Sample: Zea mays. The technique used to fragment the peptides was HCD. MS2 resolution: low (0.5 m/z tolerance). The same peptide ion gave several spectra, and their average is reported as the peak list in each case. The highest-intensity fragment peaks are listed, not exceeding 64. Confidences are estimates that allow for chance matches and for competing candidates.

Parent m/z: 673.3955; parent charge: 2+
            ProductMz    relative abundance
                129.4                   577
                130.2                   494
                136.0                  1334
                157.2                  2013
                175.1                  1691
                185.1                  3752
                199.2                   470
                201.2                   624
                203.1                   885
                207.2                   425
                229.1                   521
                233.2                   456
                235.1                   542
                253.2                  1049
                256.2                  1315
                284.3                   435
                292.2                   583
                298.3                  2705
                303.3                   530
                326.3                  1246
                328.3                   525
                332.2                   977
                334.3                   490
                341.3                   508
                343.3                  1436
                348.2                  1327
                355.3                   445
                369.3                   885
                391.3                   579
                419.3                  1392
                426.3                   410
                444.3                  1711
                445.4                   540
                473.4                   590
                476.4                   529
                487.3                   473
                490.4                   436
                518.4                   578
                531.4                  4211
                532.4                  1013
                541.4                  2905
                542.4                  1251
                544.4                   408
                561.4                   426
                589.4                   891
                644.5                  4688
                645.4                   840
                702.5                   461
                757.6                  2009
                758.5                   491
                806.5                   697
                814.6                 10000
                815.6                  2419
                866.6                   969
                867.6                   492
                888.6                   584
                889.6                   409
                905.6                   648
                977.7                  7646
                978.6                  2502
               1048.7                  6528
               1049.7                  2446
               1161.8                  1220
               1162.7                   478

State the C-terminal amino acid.
Arginine [R].

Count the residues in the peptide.
Peptide length = 13 residues.

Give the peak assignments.
136.0 (immonium Y), 157.2 (a2 or y1-H2O), 175.1 (y1), 185.1 (b2), 229.1 (y2-NH3), 298.3 (b3), 326.3 (y3-NH3), 341.3 (a4), 343.3 (y3), 369.3 (b4), 426.3 (y4-H2O), 444.3 (y4), 445.4 (y4 isotope), 531.4 (y5), 532.4 (b5), 561.4 (a6), 589.4 (b6), 644.5 (y6), 645.4 (y6 isotope), 702.5 (b7), 757.6 (y7), 758.5 (y7 isotope), 814.6 (y8), 815.6 (b8), 977.7 (y9), 978.6 (y9 isotope), 1048.7 (y10), 1049.7 (y10 isotope), 1161.8 (y11), 1162.7 (y11 isotope)

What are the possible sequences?
LAIAYGLISTPAR, 0.99

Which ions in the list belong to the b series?
b2, b3, b4, b5, b6, b7 and b8.

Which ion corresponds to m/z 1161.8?
It is y11 at m/z 1161.8: the last 11 residues (IAYGLISTPAR), charge 1+.